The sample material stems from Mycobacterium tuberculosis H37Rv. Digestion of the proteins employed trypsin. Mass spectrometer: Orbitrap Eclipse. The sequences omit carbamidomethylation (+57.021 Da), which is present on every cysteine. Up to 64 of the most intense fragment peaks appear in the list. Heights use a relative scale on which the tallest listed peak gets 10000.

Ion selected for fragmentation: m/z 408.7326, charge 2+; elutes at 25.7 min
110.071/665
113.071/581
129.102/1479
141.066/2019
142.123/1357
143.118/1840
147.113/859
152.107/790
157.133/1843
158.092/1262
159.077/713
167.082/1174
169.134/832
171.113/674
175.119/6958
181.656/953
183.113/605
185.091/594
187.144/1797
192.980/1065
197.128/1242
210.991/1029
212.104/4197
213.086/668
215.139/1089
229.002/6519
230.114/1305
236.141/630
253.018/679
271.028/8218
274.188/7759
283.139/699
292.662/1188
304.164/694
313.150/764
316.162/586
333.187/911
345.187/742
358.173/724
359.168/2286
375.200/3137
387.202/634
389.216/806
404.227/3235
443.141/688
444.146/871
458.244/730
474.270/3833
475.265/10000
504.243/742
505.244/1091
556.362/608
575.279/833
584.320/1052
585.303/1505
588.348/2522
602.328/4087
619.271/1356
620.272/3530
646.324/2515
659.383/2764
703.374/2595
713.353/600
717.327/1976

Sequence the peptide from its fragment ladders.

From precursor m/z 408.7326 and charge 2+, the neutral mass comes to 815.451 Da.

y ions, from the C-terminus, starting at water plus a proton (19.018):
y1 175.119: +156.101 = R
y2 304.164: +129.045 = E
y3 375.200: +71.036 = A
y4 474.270: +99.070 = V
y5 602.328: +128.058 = Q
y6 703.374: +101.046 = T
Subtracting the last y ion from MH+: 113.08 = L/I

The spectrum is assigned to LTQVAER, calculated mass 815.450 Da. Telling L from I takes more than these masses.

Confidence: 99%
Fragment matches:
| m/z | ion |
|---|---|
| 158.092 | y(1)-NH3 |
| 175.119 | y(1) |
| 187.144 | a(2) |
| 197.128 | b(2)-H2O |
| 215.139 | b(2) |
| 292.662 | y(5)-H2O^2 |
| 304.164 | y(2) |
| 358.173 | y(3)-NH3 |
| 375.200 | y(3) |
| 474.270 | y(4) |
| 584.320 | y(5)-H2O |
| 585.303 | y(5)-NH3 |
| 602.328 | y(5) |
| 703.374 | y(6) |